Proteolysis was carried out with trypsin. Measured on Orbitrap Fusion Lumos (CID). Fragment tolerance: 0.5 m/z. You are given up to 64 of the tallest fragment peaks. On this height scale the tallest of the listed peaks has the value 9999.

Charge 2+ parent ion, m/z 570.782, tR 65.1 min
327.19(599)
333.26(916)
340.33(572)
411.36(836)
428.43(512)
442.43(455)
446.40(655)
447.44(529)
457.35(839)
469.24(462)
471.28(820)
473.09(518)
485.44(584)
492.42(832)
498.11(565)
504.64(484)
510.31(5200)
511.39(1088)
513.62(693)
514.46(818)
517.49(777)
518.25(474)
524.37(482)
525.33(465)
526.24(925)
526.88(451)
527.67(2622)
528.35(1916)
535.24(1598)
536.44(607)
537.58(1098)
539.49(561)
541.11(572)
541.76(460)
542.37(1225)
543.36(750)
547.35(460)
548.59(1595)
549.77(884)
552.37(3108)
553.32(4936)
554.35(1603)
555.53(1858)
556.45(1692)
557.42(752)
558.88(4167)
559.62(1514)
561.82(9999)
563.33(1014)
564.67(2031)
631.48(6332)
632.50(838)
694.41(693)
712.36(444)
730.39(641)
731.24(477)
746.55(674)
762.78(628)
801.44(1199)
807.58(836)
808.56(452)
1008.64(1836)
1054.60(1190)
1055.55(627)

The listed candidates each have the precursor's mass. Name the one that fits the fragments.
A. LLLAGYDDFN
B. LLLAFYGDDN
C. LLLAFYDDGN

(A)
The b and y ions that match come to 8 for A, 5 for B and 5 for C.

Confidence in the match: 95%
Peak assignments: 510.31 -> y4, 730.39 -> y6 +GY, 801.44 -> y7 +A, 340.33 -> b3 +LLL, 411.36 -> b4 +A, 631.48 -> b6 +GY, 746.55 -> b7 +D, 1008.64 -> b9 +DF, 712.36 -> y6-H2O, 561.82 -> parent-H2O²⁺, 511.39 -> y4 isotope, 632.50 -> b6 isotope